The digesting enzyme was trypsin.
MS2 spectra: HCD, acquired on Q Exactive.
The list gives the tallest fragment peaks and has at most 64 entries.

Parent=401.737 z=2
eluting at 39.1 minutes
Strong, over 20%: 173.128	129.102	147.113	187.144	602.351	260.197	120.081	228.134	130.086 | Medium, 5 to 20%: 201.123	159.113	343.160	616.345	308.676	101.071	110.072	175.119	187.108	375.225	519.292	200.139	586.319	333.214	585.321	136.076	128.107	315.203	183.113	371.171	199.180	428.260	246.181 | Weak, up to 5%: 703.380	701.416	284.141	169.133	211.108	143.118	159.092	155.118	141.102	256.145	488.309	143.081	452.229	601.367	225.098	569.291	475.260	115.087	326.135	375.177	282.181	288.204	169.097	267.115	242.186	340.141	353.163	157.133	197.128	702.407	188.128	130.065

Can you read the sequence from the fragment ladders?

With m/z 401.737 and charge 2+, the precursor has a neutral mass of 801.459 Da.

Here is the y series, read from the C-terminus and starting from water plus a proton (19.018):
y1 147.113: +128.095 = K
y2 260.197: +113.084 = L/I
y3 375.225: +115.028 = D
y4 488.309: +113.084 = L/I
y5 602.351: +114.042 = N
y6 701.416: +99.065 = V
Subtract the last y ion from the whole peptide (MH+): 101.05 = T

Spectrum assigned to TVNLDLK (calc. 801.460 Da). The masses do not tell L from I, so that choice is not read from the ladders.

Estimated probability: 99%
Labelled peaks:
129.10,y1-H2O
130.09,y1-NH3
147.11,y1
173.13,a2
183.11,b2-H2O
201.12,b2
242.19,y2-H2O
260.20,y2
343.16,internal NLD
375.23,y3
488.31,y4
585.32,y5-NH3
602.35,y5
701.42,y6